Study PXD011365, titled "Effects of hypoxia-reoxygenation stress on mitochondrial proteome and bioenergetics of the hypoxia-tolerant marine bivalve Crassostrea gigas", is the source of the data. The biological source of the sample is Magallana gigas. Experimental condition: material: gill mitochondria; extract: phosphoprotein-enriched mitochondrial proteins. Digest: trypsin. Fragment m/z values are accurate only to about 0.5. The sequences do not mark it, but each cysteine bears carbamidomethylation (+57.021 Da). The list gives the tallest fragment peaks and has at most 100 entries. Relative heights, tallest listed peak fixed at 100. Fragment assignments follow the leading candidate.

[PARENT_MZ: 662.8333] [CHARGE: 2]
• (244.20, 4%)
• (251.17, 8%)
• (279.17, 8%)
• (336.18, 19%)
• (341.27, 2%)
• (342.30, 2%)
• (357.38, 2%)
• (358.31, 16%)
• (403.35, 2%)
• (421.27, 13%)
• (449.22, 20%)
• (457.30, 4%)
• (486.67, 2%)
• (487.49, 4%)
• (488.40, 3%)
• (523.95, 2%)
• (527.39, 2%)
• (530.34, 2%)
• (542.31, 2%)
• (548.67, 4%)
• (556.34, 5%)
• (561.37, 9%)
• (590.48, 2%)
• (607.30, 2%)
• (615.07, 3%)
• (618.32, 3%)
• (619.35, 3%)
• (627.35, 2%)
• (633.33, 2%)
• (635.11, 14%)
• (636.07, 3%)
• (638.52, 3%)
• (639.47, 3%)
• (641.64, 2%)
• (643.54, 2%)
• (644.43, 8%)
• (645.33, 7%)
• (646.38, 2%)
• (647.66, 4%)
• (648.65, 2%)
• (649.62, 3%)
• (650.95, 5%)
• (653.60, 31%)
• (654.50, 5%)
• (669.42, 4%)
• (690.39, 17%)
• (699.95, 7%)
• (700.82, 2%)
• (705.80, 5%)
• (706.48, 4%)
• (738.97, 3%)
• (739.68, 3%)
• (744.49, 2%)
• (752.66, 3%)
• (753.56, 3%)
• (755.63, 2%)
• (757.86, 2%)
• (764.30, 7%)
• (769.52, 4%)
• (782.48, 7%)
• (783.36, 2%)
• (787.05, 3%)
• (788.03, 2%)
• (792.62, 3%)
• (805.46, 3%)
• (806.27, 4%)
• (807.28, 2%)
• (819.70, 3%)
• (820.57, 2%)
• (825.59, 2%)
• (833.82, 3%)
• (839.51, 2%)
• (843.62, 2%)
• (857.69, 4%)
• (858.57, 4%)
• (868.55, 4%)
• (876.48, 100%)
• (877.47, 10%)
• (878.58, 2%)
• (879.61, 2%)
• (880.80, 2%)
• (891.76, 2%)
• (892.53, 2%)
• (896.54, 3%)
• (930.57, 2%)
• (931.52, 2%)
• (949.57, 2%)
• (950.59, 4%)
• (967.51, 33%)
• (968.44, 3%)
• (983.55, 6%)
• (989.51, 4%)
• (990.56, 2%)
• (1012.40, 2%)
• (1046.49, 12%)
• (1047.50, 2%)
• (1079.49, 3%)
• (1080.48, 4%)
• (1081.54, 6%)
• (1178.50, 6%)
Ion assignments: {"y5": 561.37, "y6": 690.39, "y7": 876.48, "y8": 989.51, "y9": 1046.49, "b2": 279.17, "b3": 336.18, "b4": 449.22, "b5": 635.11, "b6": 764.30, "b9": 1079.49, "b10": 1178.50, "a2": 251.17, "a4": 421.27, "p-H2O²⁺": 653.60, "b5 13C": 636.07, "y7 13C": 877.47, "y9 13C": 1047.50}
Putative IDs:
#1 DYGIWEPFAVK (0.99)
PTMs: none
Molecular formula: C65H89N13O17
Calculated mass: 1323.6499 Da
Mass error: +1.6 ppm
Intensity explained: 49%
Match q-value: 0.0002
Measured neutral mass: 1323.652 Da
Stretches of unproven order: D1-Y2, P7-A9